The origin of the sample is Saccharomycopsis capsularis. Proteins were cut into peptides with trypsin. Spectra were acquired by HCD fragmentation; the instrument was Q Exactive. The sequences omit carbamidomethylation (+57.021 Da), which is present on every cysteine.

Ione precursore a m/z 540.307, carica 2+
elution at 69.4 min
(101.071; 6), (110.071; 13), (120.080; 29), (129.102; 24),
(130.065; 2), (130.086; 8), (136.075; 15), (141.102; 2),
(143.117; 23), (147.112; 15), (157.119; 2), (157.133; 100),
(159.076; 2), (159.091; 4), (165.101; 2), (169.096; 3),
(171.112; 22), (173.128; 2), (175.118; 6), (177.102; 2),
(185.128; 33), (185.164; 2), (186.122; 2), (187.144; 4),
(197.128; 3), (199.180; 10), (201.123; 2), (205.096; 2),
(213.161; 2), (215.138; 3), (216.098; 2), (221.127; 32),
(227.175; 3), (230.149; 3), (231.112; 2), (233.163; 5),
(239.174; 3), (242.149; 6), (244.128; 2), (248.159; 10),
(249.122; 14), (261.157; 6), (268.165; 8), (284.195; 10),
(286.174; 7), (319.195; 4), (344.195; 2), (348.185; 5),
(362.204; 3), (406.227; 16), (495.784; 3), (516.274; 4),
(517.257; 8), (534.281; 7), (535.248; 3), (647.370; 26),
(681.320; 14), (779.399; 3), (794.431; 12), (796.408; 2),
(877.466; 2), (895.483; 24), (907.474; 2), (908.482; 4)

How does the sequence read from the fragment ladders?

The precursor at m/z 540.307 with charge 2+ has a neutral mass of 1078.599 Da.

y series from the C-terminal end, starting value H2O + H+ (19.018):
y1 147.112: +128.094 = K
y2 248.159: +101.047 = T
y3 319.195: +71.036 = A
y4 406.227: +87.032 = S
y5 534.281: +128.054 = Q
y6 647.370: +113.089 = L/I
y7 794.431: +147.061 = F
y8 895.483: +101.052 = T
Delta mass, final y ion to intact peptide (MH+): 184.12 = possibly A + L/I

The b series is read from the N-terminus and starts from a proton (1.007):
b2 185.128: +184.121 = possibly A + L/I
b3 286.174: +101.046 = T

Result: [184.121 Da]TFLQSATK, incomplete where a mass is shown. Any L could be I.

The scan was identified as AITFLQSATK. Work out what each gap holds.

The gap of 184.121 is AI, calculated 184.121.
Total: 1078.602 Da calculated, 1078.599 Da from the precursor.

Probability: 99%
Ions assigned: 147.11: y1 +K; 248.16: y2 +T; 319.20: y3 +A; 406.23: y4 +S; 534.28: y5 +Q; 647.37: y6 +L; 794.43: y7 +F; 895.48: y8 +T; 185.13: b2 +AI; 286.17: b3 +T; 129.10: y1-H2O; 130.09: y1-NH3; 230.15: y2-H2O; 516.27: y5-H2O; 517.26: y5-NH3; 877.47: y8-H2O; 495.78: y9-H2O^2; 268.17: b3-H2O; 157.13: a2; 159.08: SA internal; 187.14: IT-CO internal; 197.13: IT-H2O internal; 215.14: IT internal; 216.10: QS internal; 221.13: TF-CO internal; 231.11: TF-H2O internal; 233.16: FL-CO internal; 242.15: LQ internal; 249.12: TF internal; 261.16: FL internal; 344.20: ITF-H2O internal; 362.20: ITF internal; 101.07: immonium Q; 120.08: immonium F